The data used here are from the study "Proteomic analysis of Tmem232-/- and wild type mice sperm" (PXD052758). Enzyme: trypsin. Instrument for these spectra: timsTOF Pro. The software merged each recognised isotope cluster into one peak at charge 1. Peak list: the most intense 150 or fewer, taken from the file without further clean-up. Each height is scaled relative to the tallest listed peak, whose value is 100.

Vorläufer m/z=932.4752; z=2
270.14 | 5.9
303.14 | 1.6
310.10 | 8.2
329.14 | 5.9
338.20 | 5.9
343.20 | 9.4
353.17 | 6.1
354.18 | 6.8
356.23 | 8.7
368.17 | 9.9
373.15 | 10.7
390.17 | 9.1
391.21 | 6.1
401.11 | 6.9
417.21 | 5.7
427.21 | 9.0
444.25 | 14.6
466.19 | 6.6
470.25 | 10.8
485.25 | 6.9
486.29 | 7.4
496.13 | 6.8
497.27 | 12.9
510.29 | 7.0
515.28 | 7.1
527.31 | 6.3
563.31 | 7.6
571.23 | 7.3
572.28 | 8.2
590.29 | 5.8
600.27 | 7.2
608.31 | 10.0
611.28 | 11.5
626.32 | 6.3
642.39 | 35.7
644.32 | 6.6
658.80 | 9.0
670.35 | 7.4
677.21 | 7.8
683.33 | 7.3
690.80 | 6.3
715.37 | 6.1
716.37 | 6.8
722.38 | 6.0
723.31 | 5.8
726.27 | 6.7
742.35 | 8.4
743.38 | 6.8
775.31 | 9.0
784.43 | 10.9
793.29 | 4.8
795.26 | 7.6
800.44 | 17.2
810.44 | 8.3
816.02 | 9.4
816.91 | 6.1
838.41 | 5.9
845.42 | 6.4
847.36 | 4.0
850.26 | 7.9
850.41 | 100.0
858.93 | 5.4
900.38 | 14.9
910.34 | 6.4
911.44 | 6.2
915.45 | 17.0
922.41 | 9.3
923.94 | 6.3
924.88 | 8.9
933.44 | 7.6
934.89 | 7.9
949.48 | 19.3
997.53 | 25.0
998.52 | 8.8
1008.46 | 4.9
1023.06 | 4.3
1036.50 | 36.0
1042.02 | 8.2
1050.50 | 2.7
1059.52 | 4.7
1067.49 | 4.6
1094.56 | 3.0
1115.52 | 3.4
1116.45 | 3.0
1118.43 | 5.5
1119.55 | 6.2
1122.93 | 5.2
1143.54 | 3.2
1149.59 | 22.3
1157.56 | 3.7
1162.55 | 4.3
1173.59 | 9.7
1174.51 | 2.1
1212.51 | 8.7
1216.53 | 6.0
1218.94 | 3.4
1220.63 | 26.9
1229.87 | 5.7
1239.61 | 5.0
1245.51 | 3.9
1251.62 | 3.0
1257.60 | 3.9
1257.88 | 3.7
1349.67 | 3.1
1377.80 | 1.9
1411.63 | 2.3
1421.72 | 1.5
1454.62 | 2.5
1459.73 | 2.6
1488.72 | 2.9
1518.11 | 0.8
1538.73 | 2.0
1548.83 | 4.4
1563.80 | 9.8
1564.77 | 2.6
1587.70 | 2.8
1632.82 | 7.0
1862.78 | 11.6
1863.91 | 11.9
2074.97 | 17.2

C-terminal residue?
Lysine, K.

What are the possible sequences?
TIQTAEALSVPYEQWK
Chance of being right: 99%
Also possible: n/a

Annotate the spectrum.
343.20 = b3+ | 390.17 = int(PYE) | 427.21 = b4-NH3+ | 444.25 = b4+ | 497.27 = b5-H2O+ | 515.28 = b5+ | 572.28 = y4-H2O+ | 590.29 = y4+ | 626.32 = b6-H2O+ | 644.32 = b6+ | 715.37 = b7+ | 810.44 = b8-H2O+ | 816.91 = y14-NH3++ | 850.41 = y6+ | 923.94 = parent-NH3++ | 949.48 = y7+ | 997.53 = b10-NH3+ | 1036.50 = y8+ | 1094.56 = b11-NH3+ | 1149.59 = y9+ | 1220.63 = y10+ | 1349.67 = y11+ | 1632.82 = y14-NH3+

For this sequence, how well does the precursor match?
That is an error of -3.0 ppm, since the calculated m/z is 932.4780.

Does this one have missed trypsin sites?
There are none.

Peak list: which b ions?
b3, b4, b5, b6 and b7.

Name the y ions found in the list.
y4, y6, y7, y8, y9, y10 and y11.